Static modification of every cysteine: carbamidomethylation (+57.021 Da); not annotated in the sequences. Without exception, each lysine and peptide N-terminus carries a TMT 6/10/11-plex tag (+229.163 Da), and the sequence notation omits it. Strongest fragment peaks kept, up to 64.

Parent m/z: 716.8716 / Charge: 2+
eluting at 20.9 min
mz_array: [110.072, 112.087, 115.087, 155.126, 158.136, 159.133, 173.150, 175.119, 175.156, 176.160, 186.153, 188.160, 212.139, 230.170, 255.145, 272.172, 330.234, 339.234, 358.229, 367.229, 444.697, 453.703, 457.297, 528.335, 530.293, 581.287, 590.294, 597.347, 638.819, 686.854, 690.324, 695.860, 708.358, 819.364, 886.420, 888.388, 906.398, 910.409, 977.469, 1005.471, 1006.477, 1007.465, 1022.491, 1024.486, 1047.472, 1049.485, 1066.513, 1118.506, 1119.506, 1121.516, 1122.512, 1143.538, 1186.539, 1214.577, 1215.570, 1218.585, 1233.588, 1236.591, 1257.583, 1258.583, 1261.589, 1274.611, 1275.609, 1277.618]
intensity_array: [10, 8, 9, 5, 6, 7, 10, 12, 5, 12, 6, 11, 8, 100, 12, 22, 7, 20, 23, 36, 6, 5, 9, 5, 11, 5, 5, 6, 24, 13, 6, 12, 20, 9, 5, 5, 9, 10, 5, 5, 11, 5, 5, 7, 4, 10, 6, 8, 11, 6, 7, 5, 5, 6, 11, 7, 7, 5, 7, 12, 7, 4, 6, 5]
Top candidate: HYCESVRPR, probability 99%
Formula: C58[13C]4H98N19[15N]O17S
Error: +3.0 ppm
Matched intensity: 50%
Cleavages seen: 8 of 8
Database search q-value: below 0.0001
Organism: Mus musculus
Measured neutral mass: 1431.729 Da
Residues the ladder does not order: none
Labelled peaks:
* 110.07 = imm(H)
* 112.09 = imm(R-NH3)
* 175.12 = y1
* 230.17 = tag ion
* 255.15 = y2-NH3
* 272.17 = y2
* 339.23 = a1
* 367.23 = b1
* 444.70 = b5-H2O²⁺
* 453.70 = b5²⁺
* 530.29 = b2
* 581.29 = b7²⁺
* 597.35 = y5-NH3
* 690.32 = b3
* 708.36 = p-NH3²⁺
* 819.36 = b4
* 886.42 = y7-NH3
* 888.39 = b5-H2O
* 906.40 = b5
* 977.47 = a6
* 1005.47 = b6
* 1049.49 = y8-NH3
* 1066.51 = y8

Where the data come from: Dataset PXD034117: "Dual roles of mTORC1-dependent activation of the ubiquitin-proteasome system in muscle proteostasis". Sample source (organism): Mus musculus. Proteomics of mouse muscle with chronic mTORC1 stimulation through muscle-specific Tsc1 deletion, with or without PKB/Akt stimulation, compared with controls. The study tests how mTORC1 drives ubiquitin-proteasome system stimulation and muscle atrophy. Recorded for this sample: material: skeletal muscle. Protease: trypsin. Tandem mass spectra were obtained on Q Exactive HF.